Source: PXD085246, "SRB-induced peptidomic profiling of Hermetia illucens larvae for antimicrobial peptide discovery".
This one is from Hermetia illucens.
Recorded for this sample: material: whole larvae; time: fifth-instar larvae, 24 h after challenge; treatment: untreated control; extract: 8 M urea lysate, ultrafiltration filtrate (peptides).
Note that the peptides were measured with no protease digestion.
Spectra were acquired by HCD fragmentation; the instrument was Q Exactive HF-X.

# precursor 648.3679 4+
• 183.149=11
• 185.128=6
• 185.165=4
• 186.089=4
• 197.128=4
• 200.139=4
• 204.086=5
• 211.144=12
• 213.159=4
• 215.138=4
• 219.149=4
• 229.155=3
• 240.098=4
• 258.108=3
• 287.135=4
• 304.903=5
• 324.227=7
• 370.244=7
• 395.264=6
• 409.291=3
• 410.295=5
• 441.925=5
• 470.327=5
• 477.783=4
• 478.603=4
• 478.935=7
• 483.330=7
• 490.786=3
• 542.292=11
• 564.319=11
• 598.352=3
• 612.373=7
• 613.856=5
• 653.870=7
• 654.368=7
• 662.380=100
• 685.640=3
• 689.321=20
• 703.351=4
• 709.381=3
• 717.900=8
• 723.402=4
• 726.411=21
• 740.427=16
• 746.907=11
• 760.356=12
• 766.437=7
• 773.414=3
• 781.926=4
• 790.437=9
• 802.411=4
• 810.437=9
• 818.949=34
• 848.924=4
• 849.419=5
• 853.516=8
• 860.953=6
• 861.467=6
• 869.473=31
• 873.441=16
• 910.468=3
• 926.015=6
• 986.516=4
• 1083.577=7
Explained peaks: 490.786 [y8(2+)], 564.319 [y9(2+) +F], 613.856 [y10(2+) +V], 662.380 [y11(2+) +P], 441.925 [y11(3+)], 726.411 [y12(2+) +Q], 790.437 [y13(2+) +Q], 818.949 [y14(2+) +G], 869.473 [y15(2+) +T], 926.015 [y16(2+) +L], 370.244 [b4], 483.330 [b5 +L], 612.373 [b6 +E], 740.427 [b7 +Q], 853.516 [b8 +L], 477.783 [b9(2+) +T], 653.870 [y11-17(2+)], 717.900 [y12-17(2+)], 781.926 [y13-17(2+)], 810.437 [y14-17(2+)], 860.953 [y15-17(2+)], 723.402 [b7-17], 185.165 [int VL-28], 186.089 [int GQ], 197.128 [int PV], 200.139 [int AK], 213.159 [int VL], 215.138 [int LT], 240.098 [int EQ-18], 258.108 [int EQ], 287.135 [int TGQ], 654.368 [y11-17(2+) isotope]
Peptide: AAKVLEQLTGQQPVFSKARYTVR
Conf.: high, 99%
PTMs: none
Molecular formula: C116H192N34O33
Calculated mass: 2589.4391 Da
Mass error: +1.3 ppm
Explained intensity: 63%
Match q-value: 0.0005
Species: Hermetia illucens